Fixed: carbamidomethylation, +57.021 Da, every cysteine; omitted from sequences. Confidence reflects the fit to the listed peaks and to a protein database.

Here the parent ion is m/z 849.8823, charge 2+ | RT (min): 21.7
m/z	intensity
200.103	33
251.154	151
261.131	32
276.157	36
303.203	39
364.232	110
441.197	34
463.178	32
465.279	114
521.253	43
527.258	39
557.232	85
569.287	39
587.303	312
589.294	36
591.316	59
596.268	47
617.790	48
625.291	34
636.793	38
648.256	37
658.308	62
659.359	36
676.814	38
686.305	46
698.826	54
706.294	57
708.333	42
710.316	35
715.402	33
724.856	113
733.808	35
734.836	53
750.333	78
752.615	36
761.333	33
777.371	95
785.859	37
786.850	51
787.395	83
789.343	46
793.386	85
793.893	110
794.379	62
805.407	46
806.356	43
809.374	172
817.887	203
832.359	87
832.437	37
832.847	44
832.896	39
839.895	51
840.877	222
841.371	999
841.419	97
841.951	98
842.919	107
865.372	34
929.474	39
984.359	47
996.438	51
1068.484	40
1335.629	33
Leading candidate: QAFNNMM(ox)MKPDVEK
Conf.: 55%
Competing matches: QAFNNMMM(ox)KPDVEK (25%); QAFNNM(ox)MMKPDVEK (20%)
Measured neutral mass: 1697.750 Da
What each peak is, taking the likeliest candidate: 200.103 b(2), 276.157 y(2), 441.197 int PDVE, 569.287 y(5)-H2O, 587.303 y(5), 596.268 b(10)-H2O^2, 676.814 y(11)^2, 706.294 b(6), 715.402 y(6), 750.333 y(12)^2, 785.859 y(13)^2, 817.887 parent-CH4SO^2, 840.877 parent-H2O^2, 841.371 parent-NH3^2, 929.474 y(8)-CH4SO, 984.359 b(8)

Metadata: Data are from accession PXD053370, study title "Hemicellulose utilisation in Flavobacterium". Source organism: Flavobacterium sp. F52. Experimental condition: strain: DSM2064 (UW101); material: whole cells; medium: minimal A medium with xyloglucan. The sample was digested using trypsin. These spectra were measured on Orbitrap Fusion.